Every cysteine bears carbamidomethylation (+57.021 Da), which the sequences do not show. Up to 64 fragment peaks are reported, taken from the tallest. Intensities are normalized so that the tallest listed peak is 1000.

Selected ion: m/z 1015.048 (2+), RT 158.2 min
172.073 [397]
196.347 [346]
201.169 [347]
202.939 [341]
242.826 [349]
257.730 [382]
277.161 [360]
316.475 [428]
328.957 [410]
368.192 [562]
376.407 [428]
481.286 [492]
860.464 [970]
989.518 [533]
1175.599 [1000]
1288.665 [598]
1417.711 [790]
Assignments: 860.464 y(8), 989.518 y(9) +E, 1175.599 y(10) +W, 1288.665 y(11) +L, 1417.711 y(12) +E, 172.073 b(2) +NG, 368.192 b(4)-H2O, 481.286 b(5)-H2O
Interpretation: NGLTLIELWEGLTVDDIK
Match confidence: 0.90
Other possibilities: none
Calculated mass: 2028.0779 Da
Intensity explained: 61%
Bond coverage: 6 of 17
Organism: Mus musculus
Precursor neutral mass: 2028.081 Da

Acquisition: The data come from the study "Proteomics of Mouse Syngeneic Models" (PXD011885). The specimen is from Mus musculus. Recorded for this sample: strain: EMT6; tumor type: breast cancer; extract: membrane-enriched fraction. The proteins underwent trypsin digestion. Which instrument and fragmentation? Q Exactive and HCD.